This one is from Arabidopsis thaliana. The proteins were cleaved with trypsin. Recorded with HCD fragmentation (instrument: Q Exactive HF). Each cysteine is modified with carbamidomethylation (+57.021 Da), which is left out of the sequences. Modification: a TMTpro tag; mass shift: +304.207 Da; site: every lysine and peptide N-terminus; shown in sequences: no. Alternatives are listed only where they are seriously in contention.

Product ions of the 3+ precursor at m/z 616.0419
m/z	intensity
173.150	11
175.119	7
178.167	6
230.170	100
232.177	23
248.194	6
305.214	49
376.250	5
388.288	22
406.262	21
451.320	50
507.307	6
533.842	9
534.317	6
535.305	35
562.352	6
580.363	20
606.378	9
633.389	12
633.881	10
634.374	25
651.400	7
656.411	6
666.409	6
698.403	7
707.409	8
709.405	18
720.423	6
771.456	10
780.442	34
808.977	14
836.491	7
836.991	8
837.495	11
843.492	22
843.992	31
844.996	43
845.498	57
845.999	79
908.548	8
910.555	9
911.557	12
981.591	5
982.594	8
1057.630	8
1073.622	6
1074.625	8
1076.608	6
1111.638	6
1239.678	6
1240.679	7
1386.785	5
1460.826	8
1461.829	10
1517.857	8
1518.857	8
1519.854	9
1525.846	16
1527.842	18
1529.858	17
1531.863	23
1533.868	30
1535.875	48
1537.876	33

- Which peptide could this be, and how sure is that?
  TEVKAEEK (0.99)

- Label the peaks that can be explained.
  * 451.32 = y1
* 305.21 = cleaved tag
* 535.31 = b2
* 780.44 = y4
* 634.37 = b3
* 406.26 = b1
* 580.36 = y2
* 709.41 = y3
* 633.39 = internal KAE
* 633.88 = b6++
* 606.38 = a3
* 533.84 = b4++
* 698.40 = b7++
* 656.41 = y6++
* 507.31 = a2
* 562.35 = y2-H2O